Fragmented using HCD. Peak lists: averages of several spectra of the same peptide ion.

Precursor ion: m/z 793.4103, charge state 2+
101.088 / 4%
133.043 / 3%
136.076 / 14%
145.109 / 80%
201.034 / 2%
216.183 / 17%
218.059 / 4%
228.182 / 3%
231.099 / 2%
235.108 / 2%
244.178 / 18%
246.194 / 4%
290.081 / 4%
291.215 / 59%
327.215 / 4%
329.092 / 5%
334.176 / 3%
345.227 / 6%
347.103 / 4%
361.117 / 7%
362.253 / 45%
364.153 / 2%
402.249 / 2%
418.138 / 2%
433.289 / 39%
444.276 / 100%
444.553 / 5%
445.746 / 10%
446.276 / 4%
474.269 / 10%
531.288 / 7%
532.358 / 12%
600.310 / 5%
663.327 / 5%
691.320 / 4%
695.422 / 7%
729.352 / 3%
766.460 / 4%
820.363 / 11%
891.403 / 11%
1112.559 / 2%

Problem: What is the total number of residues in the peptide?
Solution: The peptide is 12 residues long.

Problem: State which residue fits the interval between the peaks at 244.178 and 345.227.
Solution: The residue mass of threonine (T) is 101.048, which matches the gap of 101.049.

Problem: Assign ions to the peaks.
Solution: y1 +K[+144.1021] 291.215, y2 +A 362.253, y3 +A 433.289, y4 +V 532.358, y5 +Y 695.422, y6 +A 766.460, y9 +GC[+57.0215]E 1112.559, b1 +[+144.1021]-V 244.178, b2 +T 345.227, b3 +E 474.269, b4 +G 531.288, b5 +C[+57.0215] 691.320, b6 +E 820.363, b7 +A 891.403, b2-18 327.215, a1 216.183, a3 446.276, a5 663.327, int(GC[+57.0215]) 218.059, int(TE) 231.099, int(AY) 235.108, int(C[+57.0215]E) 290.081, int(EGC[+57.0215]-18) 329.092, int(AYV) 334.176, int(EGC[+57.0215]) 347.103, int(C[+57.0215]EA) 361.117, int(EAY) 364.153, int(GC[+57.0215]EA) 418.138, imm C(cam) 133.043, imm Y 136.076, whole tag 145.109

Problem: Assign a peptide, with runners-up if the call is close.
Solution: [+144.1021]-VTEGC[+57.0215]EAYVAAK[+144.1021]
Estimated confidence: 99%
Lower-ranked matches: n/a

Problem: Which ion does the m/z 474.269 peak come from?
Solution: The annotation at m/z 474.269 is b3, which stands for the first 3 residues (VTE), charge 1+.